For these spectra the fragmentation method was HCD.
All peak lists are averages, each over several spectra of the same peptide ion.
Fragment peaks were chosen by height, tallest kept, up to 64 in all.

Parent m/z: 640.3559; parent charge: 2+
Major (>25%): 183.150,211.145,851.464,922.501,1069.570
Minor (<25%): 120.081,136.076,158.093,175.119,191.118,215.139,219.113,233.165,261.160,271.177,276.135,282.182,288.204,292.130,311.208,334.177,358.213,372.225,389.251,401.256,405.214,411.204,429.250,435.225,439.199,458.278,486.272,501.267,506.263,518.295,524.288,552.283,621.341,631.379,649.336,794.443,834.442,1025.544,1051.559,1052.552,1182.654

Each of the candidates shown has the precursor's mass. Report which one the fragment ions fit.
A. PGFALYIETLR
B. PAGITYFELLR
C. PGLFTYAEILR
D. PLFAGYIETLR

D, i.e. PLFAGYIETLR.

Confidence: confident
Ion assignments: y1 at 175.119, y2 at 288.204, y3 at 389.251, y4 at 518.295, y5 at 631.379, y6 at 794.443, y7 at 851.464, y8 at 922.501, y9 at 1069.570, y10 at 1182.654, b2 at 211.145, b3 at 358.213, b4 at 429.250, b5 at 486.272, b6 at 649.336, y1-17 at 158.093, y2-17 at 271.177, y3-17 at 372.225, y4-17 at 501.267, y7-17 at 834.442, y9-18 at 1051.559, y9-17 at 1052.552, a2 at 183.150, a4 at 401.256, a5 at 458.278, a6 at 621.341, internal-FA-28 at 191.118, internal-TL at 215.139, internal-FA at 219.113, internal-LF-28 at 233.165, internal-LF at 261.160, internal-FAG at 276.135, internal-AGY at 292.130, internal-GYI at 334.177, internal-AGYI at 405.214, internal-FAGY at 439.199, imm(F) at 120.081, imm(Y) at 136.076